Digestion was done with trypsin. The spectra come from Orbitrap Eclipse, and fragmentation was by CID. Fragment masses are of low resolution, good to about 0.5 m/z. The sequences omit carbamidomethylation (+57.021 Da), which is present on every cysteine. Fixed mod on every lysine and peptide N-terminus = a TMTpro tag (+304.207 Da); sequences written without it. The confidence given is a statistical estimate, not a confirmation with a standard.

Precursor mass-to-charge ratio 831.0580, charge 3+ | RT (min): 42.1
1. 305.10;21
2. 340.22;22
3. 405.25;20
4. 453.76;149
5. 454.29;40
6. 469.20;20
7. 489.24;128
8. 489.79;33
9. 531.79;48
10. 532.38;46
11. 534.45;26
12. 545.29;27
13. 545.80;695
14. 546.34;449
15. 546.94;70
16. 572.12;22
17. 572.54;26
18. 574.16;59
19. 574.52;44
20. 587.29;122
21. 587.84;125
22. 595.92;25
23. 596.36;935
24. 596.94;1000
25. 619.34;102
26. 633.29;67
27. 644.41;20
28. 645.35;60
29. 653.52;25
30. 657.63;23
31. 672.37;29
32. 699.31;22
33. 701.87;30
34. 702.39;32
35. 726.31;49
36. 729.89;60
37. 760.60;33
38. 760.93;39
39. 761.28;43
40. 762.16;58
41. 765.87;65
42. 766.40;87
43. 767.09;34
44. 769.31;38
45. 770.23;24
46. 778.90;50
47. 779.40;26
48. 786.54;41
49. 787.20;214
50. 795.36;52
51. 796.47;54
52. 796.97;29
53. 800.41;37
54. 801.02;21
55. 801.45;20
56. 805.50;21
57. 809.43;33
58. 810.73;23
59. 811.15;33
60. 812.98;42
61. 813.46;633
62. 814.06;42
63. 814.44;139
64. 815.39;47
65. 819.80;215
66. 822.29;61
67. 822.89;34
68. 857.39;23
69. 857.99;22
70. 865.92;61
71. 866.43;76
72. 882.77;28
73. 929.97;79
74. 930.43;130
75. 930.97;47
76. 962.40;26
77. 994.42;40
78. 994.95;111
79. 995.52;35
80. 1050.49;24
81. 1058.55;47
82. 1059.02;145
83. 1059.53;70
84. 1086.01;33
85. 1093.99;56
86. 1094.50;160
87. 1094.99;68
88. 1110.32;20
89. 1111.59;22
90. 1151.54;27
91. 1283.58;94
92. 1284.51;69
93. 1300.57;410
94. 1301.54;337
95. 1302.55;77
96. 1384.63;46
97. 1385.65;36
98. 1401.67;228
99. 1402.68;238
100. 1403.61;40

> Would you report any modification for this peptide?
No modifications to list.

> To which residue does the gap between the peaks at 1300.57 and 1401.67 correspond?
Here the gap is 101.10, a match for threonine (T) with its residue mass of 101.05.

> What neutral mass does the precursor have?
2490.152 Da, which is the difference m/z − 1.00728 multiplied by 3.

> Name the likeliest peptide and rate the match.
RGESGDALTPNQEAQEQANGD
Certainty: 99%

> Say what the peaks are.
596.36 b9++; 545.80 b8++; 1300.57 y12; 1301.54 y12 isotope; 1402.68 b11; 1401.67 y13; 1094.50 b18++; 453.76 b6++; 930.43 b15++; 489.24 b7++; 994.95 b16++; 619.34 a3; 1283.58 y12-NH3; 766.40 b12++; 1284.51 y12-NH3 isotope; 633.29 y6; 761.28 y7; 1403.61 b11 isotope; 305.10 y3

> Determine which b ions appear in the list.
b6, b7, b8, b9, b11, b12, b15, b16 and b18.

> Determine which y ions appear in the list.
y3, y6, y7, y12 and y13.

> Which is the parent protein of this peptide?
YfhD family protein (KY5_2519, A0A291Q7S3), residues 45 to 65.

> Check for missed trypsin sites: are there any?
missed=1; after R1.